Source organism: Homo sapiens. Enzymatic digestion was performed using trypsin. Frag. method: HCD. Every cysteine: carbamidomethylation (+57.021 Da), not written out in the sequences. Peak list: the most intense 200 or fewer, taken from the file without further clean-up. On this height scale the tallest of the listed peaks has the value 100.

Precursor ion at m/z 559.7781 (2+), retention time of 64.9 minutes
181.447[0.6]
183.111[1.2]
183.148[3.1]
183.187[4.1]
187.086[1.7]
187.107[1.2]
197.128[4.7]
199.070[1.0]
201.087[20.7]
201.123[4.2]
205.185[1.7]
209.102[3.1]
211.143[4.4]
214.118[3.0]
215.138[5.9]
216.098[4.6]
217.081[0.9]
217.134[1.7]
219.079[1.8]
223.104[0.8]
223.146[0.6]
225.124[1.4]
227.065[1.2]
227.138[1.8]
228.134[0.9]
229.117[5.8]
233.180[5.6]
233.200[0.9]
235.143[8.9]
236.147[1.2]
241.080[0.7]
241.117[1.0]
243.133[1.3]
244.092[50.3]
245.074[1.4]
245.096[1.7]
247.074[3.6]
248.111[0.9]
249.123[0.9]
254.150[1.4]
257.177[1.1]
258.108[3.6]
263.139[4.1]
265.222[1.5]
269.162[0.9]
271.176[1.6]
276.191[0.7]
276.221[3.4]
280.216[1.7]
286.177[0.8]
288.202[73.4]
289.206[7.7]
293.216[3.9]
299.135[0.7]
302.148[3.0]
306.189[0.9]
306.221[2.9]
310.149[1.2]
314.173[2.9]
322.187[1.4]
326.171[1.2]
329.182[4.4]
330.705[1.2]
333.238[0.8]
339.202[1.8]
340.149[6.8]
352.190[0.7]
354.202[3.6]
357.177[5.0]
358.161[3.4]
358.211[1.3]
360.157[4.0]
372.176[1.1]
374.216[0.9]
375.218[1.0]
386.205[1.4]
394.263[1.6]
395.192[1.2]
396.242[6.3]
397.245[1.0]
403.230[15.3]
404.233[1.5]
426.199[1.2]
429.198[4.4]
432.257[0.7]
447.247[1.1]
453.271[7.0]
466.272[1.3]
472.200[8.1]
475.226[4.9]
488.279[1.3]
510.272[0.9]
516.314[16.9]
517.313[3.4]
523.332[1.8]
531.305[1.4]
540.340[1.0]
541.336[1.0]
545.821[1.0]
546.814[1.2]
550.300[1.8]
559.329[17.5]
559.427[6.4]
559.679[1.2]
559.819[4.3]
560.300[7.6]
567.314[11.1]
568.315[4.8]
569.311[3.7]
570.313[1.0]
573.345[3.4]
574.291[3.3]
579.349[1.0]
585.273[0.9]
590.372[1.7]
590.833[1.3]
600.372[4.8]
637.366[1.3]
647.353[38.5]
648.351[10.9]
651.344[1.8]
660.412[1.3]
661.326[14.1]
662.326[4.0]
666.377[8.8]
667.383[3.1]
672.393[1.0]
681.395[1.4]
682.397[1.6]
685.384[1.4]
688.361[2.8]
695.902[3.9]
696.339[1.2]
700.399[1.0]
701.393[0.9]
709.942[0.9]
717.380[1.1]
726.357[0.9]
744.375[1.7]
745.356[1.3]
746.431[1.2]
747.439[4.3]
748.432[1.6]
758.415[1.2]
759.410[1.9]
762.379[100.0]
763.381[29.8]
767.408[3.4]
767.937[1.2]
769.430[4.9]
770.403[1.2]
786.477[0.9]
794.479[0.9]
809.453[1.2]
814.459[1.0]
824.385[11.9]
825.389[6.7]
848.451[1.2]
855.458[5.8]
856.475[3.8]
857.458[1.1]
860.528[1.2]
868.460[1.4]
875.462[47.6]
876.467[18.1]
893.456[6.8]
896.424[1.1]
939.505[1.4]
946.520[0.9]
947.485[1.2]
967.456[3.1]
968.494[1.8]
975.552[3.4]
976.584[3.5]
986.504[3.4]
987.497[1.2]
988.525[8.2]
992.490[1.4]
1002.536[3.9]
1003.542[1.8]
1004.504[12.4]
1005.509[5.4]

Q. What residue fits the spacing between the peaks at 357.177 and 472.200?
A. The residue mass of aspartate (D) is 115.027, which matches the gap of 115.023.

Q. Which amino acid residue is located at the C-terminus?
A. R, that is, arginine.

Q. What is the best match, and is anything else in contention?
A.
- (+43.01)-AEIDMLDIR 0.99

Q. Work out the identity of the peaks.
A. 201.123 -> internal ID-CO, 215.138 -> internal EI-CO, 216.098 -> a2, 219.079 -> internal DM-CO, 225.124 -> internal EI-H2O, 229.117 -> internal ID, 243.133 -> internal EI, 244.092 -> b2, 245.096 -> b2 isotope, 247.074 -> internal DM, 271.176 -> y2-NH3, 288.202 -> y2, 289.206 -> y2 isotope, 329.182 -> a3, 340.149 -> internal EID-H2O, 357.177 -> b3, 358.161 -> internal EID, 360.157 -> internal IDM, 386.205 -> y3-NH3, 403.230 -> y3, 404.233 -> y3 isotope, 472.200 -> b4, 516.314 -> y4, 517.313 -> y4 isotope, 647.353 -> y5, 648.351 -> y5 isotope, 744.375 -> y6-H2O, 745.356 -> y6-NH3, 762.379 -> y6, 763.381 -> y6 isotope, 857.458 -> y7-H2O, 875.462 -> y7, 876.467 -> y7 isotope, 986.504 -> y8-H2O, 1004.504 -> y8, 1005.509 -> y8 isotope